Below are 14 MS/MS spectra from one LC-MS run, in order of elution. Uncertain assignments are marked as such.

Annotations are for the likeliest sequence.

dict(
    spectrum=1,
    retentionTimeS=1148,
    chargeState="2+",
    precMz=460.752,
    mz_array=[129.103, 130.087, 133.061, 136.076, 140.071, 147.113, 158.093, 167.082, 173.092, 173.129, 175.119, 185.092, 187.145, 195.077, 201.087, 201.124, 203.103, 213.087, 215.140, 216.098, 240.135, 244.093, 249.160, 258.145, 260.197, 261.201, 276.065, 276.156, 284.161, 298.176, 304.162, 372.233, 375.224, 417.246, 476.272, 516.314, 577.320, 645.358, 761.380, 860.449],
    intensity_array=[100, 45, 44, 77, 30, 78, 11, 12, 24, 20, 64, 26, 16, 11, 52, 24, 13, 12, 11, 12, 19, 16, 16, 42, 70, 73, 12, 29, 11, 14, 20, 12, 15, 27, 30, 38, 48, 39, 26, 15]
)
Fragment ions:
* 147.113 = y1+
* 276.156 = y2+
* 375.224 = y3+
* 476.272 = y4+
* 577.320 = y5+
* 129.103 = y1-H2O+
* 130.087 = y1-NH3+
* 258.145 = y2-H2O+
* 213.087 = b2-H2O+
* 203.103 = a2+
Shortlist: {"ETITTVEK": "99%"}
Chemical formula: C39H69N9O16

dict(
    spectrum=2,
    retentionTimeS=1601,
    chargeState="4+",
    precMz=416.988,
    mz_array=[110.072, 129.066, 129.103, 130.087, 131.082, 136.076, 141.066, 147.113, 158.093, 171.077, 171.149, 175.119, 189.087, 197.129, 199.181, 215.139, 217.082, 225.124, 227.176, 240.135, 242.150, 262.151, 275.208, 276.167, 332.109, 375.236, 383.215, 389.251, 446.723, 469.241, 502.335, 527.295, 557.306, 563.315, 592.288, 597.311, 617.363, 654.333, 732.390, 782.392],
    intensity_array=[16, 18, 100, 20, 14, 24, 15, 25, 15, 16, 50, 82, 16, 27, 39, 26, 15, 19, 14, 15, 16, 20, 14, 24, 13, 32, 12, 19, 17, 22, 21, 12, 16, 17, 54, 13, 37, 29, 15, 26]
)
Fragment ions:
* 147.113 = y1+
* 275.208 = y2+
* 129.103 = y1-H2O+
* 130.087 = y1-NH3+
* 171.149 = a2+
* 136.076 = imm(Y)
Shortlist: {"VVGTAGSDEKVAYLKK": "60%"}

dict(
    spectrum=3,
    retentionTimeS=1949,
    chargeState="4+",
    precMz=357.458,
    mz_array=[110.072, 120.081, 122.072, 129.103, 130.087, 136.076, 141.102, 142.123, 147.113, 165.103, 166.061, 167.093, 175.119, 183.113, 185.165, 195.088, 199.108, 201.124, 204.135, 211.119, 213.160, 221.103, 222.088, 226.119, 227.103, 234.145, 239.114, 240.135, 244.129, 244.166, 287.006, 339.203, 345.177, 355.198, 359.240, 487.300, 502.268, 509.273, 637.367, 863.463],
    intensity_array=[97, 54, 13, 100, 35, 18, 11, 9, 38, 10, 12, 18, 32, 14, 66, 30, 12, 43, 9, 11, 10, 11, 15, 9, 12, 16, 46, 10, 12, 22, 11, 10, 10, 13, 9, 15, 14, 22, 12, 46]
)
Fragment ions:
* 147.113 = y1+
* 234.145 = y2+
* 509.273 = y4+
* 637.367 = y5+
* 863.463 = y7+
* 213.160 = b2+
* 129.103 = y1-H2O+
* 130.087 = y1-NH3+
* 345.177 = y3-NH3+
* 185.165 = a2+
* 199.108 = internal PE-CO
* 211.119 = internal TH-CO
* 221.103 = internal TH-H2O
* 227.103 = internal PE
* 239.114 = internal TH
* 355.198 = internal PEK
* 502.268 = internal PEKF
* 110.072 = imm(H)
* 120.081 = imm(F)
Shortlist: {"LVLTHPEKFQSK": "99%"}
Chemical formula: C66H107N17O18

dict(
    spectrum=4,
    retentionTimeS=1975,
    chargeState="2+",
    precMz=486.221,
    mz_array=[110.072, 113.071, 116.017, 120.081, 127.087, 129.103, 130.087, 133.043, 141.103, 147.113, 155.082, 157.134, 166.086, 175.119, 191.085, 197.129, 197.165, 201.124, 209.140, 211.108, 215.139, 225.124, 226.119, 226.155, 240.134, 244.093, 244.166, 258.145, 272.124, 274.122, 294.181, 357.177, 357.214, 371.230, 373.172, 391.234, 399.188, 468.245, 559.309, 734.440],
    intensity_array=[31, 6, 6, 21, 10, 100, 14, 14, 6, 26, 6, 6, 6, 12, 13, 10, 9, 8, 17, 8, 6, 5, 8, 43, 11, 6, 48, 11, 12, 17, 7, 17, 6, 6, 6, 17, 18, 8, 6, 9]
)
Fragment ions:
* 166.086 = y1+
* 294.181 = y2+
* 391.234 = y3+
* 155.082 = b2-CH4SO+
* 191.085 = a2+
* 120.081 = imm(F)
* 133.043 = imm(C(cam))
Shortlist: {"M(+15.99)AC(+57.02)TTPKF": "90%"}
Chemical formula: C41H66N10O13S2

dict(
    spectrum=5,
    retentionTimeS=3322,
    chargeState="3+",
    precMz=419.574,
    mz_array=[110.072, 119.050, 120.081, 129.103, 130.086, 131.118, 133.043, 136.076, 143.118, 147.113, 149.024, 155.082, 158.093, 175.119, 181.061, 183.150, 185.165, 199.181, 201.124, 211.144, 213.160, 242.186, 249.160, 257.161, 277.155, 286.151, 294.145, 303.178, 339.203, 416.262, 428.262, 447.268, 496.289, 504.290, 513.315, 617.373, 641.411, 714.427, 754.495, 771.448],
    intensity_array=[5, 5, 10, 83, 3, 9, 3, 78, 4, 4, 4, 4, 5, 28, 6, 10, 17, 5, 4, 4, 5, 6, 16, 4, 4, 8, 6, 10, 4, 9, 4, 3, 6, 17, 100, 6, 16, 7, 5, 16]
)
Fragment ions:
* 175.119 = y1+
* 447.268 = y4+
* 504.290 = y5+
* 617.373 = y6+
* 714.427 = y7+
* 771.448 = y8+
* 213.160 = b2+
* 158.093 = y1-NH3+
* 185.165 = a2+
* 133.043 = imm(C(cam))
Shortlist: {"VLLC(+57.02)GPLGSGKR": "90%"}
Chemical formula: C54H97N17O15S

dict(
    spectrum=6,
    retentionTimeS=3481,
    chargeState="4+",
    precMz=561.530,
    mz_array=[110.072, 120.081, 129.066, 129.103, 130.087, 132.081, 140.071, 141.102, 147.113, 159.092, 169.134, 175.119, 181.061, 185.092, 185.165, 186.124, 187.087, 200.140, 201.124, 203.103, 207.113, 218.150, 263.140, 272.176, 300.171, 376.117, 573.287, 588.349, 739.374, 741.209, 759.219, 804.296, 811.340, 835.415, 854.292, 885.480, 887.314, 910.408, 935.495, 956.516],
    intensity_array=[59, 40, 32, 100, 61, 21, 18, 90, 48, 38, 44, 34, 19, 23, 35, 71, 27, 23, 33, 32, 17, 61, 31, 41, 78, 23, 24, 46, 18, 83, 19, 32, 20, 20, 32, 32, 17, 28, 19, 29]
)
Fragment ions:
* 147.113 = y1+
* 218.150 = y2+
* 885.480 = y8+
* 956.516 = y9+
* 300.171 = b2+
* 573.287 = b5+
* 129.103 = y1-H2O+
* 130.087 = y1-NH3+
* 200.140 = y2-H2O+
* 201.124 = y2-NH3+
* 272.176 = a2+
* 110.072 = imm(H)
* 159.092 = imm(W)
Shortlist: {"LWMAAM(+15.99)QQDPVASSHKIDAK": "80%", "LWM(+15.99)AAMQQDPVASSHKIDAK": "5%"}
These differ only in where the modification sits.

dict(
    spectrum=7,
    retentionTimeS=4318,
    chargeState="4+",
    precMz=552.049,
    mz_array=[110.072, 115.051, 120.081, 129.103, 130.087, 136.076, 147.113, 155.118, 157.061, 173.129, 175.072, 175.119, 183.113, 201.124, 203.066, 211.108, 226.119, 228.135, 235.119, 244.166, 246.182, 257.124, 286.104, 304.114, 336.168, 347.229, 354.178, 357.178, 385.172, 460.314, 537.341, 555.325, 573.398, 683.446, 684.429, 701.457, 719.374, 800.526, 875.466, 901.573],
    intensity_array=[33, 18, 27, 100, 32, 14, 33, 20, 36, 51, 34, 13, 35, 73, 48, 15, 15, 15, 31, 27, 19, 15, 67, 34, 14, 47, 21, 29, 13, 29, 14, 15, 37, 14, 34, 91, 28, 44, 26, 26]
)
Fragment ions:
* 257.124 = y2+
* 354.178 = y3+
* 555.325 = b5+
* 336.168 = y3-H2O+
* 110.072 = imm(H)
* 120.081 = imm(F)
Shortlist: {"KLQQGIAPSGPAGELKFEPHT": "60%"}
Probably mixed in: SDTVQLLTVK, charge 2, m/z 552.32; its peaks: y1+ 147.113, b2+ 203.066, y2+ 246.182, b3+ 304.114, y3+ 347.229, y4+ 460.314, y5+ 573.398, y6+ 701.457, y7+ 800.526, y8+ 901.573

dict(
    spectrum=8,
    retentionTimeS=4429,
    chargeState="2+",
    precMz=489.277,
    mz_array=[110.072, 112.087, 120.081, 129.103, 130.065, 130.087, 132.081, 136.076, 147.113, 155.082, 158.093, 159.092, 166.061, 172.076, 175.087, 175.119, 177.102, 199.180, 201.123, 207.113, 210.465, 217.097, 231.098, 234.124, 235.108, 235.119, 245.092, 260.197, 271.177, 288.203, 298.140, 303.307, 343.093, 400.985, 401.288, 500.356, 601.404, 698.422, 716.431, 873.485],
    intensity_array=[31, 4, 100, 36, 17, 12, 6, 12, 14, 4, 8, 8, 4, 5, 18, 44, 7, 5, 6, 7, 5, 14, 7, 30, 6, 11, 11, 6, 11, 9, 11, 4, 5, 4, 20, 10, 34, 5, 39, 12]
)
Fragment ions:
* 175.119 = y1+
* 288.203 = y2+
* 401.288 = y3+
* 500.356 = y4+
* 601.404 = y5+
* 716.431 = y6+
* 158.093 = y1-NH3+
* 271.177 = y2-NH3+
* 698.422 = y6-H2O+
* 245.092 = b2-NH3+
* 234.124 = a2+
* 201.123 = internal TV
* 112.087 = imm(R-NH3)
* 120.081 = imm(F)
Shortlist: {"NFDTVIIR": "99%"}
Chemical formula: C44H72N12O13

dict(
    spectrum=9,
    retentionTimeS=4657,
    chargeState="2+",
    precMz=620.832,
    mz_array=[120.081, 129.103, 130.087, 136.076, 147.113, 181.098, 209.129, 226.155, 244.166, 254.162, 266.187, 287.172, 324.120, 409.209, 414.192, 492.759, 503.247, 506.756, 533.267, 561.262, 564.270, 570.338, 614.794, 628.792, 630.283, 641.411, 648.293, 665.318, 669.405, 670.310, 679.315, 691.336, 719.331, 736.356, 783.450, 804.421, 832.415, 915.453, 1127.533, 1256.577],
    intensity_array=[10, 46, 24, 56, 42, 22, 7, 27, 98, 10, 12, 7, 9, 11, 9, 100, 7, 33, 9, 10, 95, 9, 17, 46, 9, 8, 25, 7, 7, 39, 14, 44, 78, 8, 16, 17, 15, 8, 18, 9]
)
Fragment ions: -
Shortlist: {"EELIQELGPGR": "60%"}

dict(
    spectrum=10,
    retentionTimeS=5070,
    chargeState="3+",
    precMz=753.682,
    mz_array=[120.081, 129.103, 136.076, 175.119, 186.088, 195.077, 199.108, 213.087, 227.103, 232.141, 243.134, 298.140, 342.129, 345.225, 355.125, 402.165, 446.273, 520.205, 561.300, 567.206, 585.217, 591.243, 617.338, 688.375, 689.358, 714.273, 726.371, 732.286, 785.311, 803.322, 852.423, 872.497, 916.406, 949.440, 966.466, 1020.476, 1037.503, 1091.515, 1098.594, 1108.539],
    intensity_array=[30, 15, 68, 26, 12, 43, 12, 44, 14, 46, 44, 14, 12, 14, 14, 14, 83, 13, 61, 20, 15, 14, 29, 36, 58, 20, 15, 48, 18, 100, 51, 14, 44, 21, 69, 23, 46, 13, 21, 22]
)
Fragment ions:
* 175.119 = y1+
* 617.338 = y5+
* 688.375 = y6+
* 872.497 = y8+
* 1098.594 = y10+
* 136.076 = imm(Y)
Shortlist: {"YMESNASQYSPEALASIQNR": "90%"}
Chemical formula: C95H147N27O35S

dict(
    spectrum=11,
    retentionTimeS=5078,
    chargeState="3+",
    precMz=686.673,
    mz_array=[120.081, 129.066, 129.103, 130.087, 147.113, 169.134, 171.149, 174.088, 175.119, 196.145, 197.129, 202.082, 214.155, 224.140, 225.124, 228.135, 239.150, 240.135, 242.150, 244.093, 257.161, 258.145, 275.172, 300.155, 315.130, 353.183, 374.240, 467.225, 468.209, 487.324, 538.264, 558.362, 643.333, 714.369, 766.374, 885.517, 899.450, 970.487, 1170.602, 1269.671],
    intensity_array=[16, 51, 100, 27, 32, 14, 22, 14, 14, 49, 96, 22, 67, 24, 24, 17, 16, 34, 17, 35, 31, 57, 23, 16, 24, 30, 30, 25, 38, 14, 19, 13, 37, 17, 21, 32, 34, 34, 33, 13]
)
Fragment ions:
* 175.119 = y1+
* 643.333 = y5+
* 714.369 = y6+
* 899.450 = y8+
* 970.487 = y9+
* 1170.602 = y11+
* 1269.671 = y12+
* 202.082 = b2+
* 174.088 = a2+
* 120.081 = imm(F)
Shortlist: {"NSSAENSVVSLAGQAPHFSR": "90%"}
Chemical formula: C86H136N28O31

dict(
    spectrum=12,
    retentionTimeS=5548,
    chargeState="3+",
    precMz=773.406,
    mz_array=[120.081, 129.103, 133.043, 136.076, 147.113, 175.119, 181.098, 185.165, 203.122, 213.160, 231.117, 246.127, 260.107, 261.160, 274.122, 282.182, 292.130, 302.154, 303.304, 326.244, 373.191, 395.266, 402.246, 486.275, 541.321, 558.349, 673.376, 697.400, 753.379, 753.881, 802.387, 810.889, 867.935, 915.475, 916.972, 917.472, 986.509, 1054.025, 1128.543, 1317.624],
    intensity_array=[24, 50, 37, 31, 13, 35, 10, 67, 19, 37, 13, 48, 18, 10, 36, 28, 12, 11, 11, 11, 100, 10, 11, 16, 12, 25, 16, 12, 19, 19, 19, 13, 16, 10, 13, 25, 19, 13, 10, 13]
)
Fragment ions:
* 175.119 = y1+
* 402.246 = y3+
* 558.349 = y4+
* 673.376 = y5+
* 753.379 = y13++
* 810.889 = y14++
* 916.972 = y16++
* 213.160 = b2+
* 373.191 = b3+
* 486.275 = b4+
* 541.321 = y4-NH3+
* 802.387 = y14-NH3++
* 185.165 = a2+
* 246.127 = internal C(+57.02)L-CO
* 260.107 = internal VC(+57.02)
* 274.122 = internal C(+57.02)L
* 326.244 = internal LVL
* 133.043 = imm(C(cam))
* 753.881 = y13++ iso1
* 917.472 = y16++ iso1
Shortlist: {"IVC(+57.02)LVLDKSGSMLNDDRLNR": "90%"}
Chemical formula: C96H168N30O32S2

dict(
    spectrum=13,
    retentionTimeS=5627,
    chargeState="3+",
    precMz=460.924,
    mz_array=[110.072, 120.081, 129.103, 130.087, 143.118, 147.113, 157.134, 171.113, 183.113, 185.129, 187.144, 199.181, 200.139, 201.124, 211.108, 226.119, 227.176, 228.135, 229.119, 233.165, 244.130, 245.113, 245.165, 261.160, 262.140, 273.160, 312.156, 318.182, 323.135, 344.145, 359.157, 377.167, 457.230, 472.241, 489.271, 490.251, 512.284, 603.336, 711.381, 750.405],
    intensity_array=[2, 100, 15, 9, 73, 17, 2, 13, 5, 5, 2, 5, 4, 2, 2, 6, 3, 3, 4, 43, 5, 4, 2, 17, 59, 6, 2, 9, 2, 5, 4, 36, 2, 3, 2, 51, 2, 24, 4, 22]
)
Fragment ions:
* 147.113 = y1+
* 262.140 = y2+
* 512.284 = y4+
* 711.381 = y6+
* 228.135 = b2+
* 129.103 = y1-H2O+
* 130.087 = y1-NH3+
* 244.130 = y2-H2O+
* 245.113 = y2-NH3+
* 211.108 = b2-NH3+
* 200.139 = a2+
* 110.072 = imm(H)
Shortlist: {"LNLDTLAQHLDK": "90%"}
Chemical formula: C60H101N17O20

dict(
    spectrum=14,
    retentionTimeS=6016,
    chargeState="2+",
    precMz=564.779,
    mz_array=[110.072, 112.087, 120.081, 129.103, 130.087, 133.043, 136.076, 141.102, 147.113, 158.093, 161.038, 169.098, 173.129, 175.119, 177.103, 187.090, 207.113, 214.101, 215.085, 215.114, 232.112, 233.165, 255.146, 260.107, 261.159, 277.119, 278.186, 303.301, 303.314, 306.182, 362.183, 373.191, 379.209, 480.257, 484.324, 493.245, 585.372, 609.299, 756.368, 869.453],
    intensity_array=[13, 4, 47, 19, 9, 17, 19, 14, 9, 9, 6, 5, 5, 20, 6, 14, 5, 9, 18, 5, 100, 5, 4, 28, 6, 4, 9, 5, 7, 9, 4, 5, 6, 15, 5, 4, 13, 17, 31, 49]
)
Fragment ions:
* 175.119 = y1+
* 379.209 = y3+
* 480.257 = y4+
* 609.299 = y5+
* 756.368 = y6+
* 869.453 = y7+
* 260.107 = b2+
* 373.191 = b3+
* 158.093 = y1-NH3+
* 215.114 = y2-NH3+
* 362.183 = y3-NH3+
* 133.043 = a1+
* 232.112 = a2+
* 233.165 = internal LF-CO
* 261.159 = internal LF
* 277.119 = internal FE
* 112.087 = imm(R-NH3)
* 120.081 = imm(F)
Shortlist: {"C(+57.02)VLFETFGR": "99%"}
Chemical formula: C51H77N13O14S

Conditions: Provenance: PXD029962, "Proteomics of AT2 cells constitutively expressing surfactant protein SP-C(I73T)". Organism: Mus musculus. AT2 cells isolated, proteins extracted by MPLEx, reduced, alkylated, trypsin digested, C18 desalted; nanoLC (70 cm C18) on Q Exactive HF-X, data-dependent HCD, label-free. The sample: strain: C57BL/6J; material: isolated lung alveolar type 2 cells; genotype: Sftpc I73T knock-in (I73T/CreERT). enzyme=trypsin. The spectra were recorded with HCD fragmentation.